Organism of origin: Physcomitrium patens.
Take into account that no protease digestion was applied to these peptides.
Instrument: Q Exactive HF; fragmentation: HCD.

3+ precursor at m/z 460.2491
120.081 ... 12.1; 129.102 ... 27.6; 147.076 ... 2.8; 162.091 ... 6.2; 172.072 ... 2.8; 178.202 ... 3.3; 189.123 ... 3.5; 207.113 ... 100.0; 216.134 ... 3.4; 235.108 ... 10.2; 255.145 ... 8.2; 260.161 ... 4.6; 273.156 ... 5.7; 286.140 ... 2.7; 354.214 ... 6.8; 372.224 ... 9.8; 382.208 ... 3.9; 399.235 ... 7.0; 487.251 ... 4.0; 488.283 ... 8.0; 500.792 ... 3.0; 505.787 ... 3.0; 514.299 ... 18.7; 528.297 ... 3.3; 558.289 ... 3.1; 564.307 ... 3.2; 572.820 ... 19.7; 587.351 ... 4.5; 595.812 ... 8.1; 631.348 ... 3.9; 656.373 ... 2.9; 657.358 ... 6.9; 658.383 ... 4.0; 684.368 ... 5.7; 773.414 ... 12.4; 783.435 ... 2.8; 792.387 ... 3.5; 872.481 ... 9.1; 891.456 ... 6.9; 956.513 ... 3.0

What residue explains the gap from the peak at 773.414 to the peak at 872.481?
Gap of 99.067 observed, consistent with residue mass 99.068 for valine (V).

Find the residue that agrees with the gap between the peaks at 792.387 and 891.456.
The observed gap, 99.069, agrees with the residue mass of valine (V), 99.068.

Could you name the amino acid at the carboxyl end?
A = alanine.

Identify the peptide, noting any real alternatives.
{"SFGSKVDAVKGNVA": "99%"}

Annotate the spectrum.
189.12: y(2), 488.28: y(5), 587.35: y(6), 658.38: y(7), 773.41: y(8), 872.48: y(9), 500.79: y(10)²⁺, 572.82: y(12)²⁺, 235.11: b(2), 792.39: b(8), 891.46: b(9), 595.81: b(12)²⁺, 286.14: y(3)-NH3, 564.31: y(12)-NH3²⁺, 207.11: a(2), 172.07: int GN, 216.13: int SK, 255.15: int GSK-H2O, 273.16: int GSK, 372.22: int GSKV, 399.24: int VKGN, 120.08: Imm-F